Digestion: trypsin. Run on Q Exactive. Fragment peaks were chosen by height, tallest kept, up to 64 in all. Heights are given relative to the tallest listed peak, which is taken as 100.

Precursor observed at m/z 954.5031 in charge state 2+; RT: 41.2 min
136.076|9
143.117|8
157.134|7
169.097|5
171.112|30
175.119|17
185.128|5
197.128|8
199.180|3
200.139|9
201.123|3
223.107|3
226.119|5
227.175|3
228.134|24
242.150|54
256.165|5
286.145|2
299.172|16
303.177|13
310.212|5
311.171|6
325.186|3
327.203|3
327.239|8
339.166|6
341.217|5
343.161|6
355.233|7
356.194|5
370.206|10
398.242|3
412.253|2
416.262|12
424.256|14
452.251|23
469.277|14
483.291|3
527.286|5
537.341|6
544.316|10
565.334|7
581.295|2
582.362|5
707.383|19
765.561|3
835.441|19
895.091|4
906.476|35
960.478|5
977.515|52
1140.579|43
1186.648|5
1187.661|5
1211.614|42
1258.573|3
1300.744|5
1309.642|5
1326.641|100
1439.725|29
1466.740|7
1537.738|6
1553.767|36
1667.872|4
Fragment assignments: 175.119: y1+ +R; 303.177: y2+ +Q; 416.262: y3+ +I; 544.316: y4+ +Q; 707.383: y5+ +Y; 835.441: y6+ +Q; 906.476: y7+ +A; 977.515: y8+ +A; 1140.579: y9+ +Y; 1211.614: y10+ +A; 1326.641: y11+ +D; 1439.725: y12+ +I; 1553.767: y13+ +N; 171.112: b2+ +VA; 242.150: b3+ +A; 355.233: b4+ +L; 469.277: b5+ +N; 582.362: b6+ +I; 452.251: b5-NH3+; 565.334: b6-NH3+; 143.117: a2+; 327.239: a4+; 157.134: internal AL-CO; 185.128: internal AL; 200.139: internal LN-CO; 228.134: internal LN; 256.165: internal AAL; 299.172: internal ALN; 341.217: internal LNI; 343.161: internal NID; 370.206: internal QIQ; 412.253: internal ALNI; 136.076: immonium Y
Call: VAALNIDAYAAQYQIQR
How sure: 99%
Lower-ranked matches: n/a
PTMs: none
Formula: C85H134N24O26
Precursor error: +0.8 ppm
Explained intensity: 83%
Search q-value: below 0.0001
Observed mass: 1906.992 Da